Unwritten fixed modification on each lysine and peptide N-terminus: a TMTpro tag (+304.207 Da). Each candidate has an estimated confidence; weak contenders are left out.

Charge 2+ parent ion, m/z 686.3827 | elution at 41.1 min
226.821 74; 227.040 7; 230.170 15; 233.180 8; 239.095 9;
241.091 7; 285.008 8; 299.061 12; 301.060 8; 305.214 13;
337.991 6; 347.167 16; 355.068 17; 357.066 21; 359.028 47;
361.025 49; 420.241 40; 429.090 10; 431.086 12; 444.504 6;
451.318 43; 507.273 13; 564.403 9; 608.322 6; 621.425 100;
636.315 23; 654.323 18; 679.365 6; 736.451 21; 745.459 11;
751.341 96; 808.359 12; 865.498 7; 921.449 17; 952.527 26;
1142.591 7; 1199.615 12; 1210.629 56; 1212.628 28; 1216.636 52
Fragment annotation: 305.214 is cleaved tag | 420.241 is b1+ | 451.318 is y1+ | 507.273 is b2+ | 564.403 is y2+ | 608.322 is a3+ | 621.425 is y3+ | 636.315 is b3+ | 736.451 is y4+ | 751.341 is b4+ | 808.359 is b5+ | 865.498 is y5+ | 921.449 is b6+ | 952.527 is y6+
First choice: DSEN(deam)GIK
Assignment confidence: firm
Close rivals: none
Mods: deamidation on N4 | Theoretical neutral mass: 1370.7539 Da | Precursor error: -2.2 ppm | Backbone bonds with an ion: 6 of 6 | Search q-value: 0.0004 | Source protein: Adventurous gliding motility protein U (agmU, Q6MMZ1) | Position in protein: 232-238 | Species: Bdellovibrio bacteriovorus

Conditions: Proteins were cut into peptides with trypsin. These spectra were measured on Orbitrap Fusion Lumos.